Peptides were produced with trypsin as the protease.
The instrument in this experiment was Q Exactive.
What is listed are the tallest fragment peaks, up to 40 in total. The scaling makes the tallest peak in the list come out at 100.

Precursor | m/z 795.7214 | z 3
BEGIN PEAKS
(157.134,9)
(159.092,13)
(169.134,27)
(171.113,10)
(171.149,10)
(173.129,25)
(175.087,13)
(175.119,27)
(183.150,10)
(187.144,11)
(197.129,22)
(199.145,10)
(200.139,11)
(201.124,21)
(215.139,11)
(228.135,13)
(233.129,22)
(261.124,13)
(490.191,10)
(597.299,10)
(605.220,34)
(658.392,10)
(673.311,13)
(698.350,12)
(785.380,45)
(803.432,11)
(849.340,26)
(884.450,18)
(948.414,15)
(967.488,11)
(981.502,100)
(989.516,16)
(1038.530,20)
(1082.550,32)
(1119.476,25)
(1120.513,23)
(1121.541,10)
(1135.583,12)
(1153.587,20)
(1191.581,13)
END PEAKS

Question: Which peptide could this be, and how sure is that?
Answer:
  PYNDDPFVGNLATPVSTSSFTR (confidence 0.99)

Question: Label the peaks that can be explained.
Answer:
- internal-PV-CO, 169.134
- y1, 175.119
- internal-PV, 197.129
- internal-NL-CO, 200.139
- internal-NL, 228.135
- a2, 233.129
- b2, 261.124
- b4, 490.191
- y5, 597.299
- b5, 605.220
- y6, 698.350
- y7, 785.380
- b7, 849.340
- y8, 884.450
- b8, 948.414
- y9, 981.502
- y10, 1082.550
- b10, 1119.476
- y11-H2O, 1135.583
- y11, 1153.587